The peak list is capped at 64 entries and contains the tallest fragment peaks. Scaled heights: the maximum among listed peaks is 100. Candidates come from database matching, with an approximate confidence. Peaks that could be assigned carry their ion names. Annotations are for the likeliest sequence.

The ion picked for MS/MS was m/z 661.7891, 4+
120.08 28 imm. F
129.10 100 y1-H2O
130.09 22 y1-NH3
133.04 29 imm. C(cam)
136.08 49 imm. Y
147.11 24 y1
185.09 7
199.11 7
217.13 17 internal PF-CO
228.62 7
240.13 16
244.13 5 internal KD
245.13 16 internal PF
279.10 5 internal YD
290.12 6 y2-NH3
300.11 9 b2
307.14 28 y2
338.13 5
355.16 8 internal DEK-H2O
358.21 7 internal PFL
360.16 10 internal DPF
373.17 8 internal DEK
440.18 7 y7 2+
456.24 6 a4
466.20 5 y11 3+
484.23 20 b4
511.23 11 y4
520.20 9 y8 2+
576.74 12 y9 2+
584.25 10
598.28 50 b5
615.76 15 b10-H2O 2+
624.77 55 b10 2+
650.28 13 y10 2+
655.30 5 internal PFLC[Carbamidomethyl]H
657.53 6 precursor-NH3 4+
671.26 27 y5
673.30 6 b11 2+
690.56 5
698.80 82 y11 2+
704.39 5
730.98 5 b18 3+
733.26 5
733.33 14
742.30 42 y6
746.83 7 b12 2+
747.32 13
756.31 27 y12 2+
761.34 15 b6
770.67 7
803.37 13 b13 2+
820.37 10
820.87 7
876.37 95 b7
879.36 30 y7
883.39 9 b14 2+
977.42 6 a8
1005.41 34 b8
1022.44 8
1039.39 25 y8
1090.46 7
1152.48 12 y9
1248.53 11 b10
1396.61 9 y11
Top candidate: C[Pyro-carbamidomethyl]RAINYDEKDPFLC[Carbamidomethyl]HAC[Carbamidomethyl]GFC[Carbamidomethyl]K - 40%
Neutral mass: 2643.127 Da

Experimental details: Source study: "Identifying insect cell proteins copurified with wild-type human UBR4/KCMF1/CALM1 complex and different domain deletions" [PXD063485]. The sample comes from Trichoplusia ni. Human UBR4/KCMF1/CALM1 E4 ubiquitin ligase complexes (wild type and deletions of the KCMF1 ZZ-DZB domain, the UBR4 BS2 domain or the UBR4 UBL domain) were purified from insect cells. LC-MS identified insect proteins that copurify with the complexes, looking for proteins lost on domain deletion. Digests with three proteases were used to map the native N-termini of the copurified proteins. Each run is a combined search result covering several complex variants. Proteolysis: trypsin. Spectra were recorded on Orbitrap Exploris 480 using HCD fragmentation.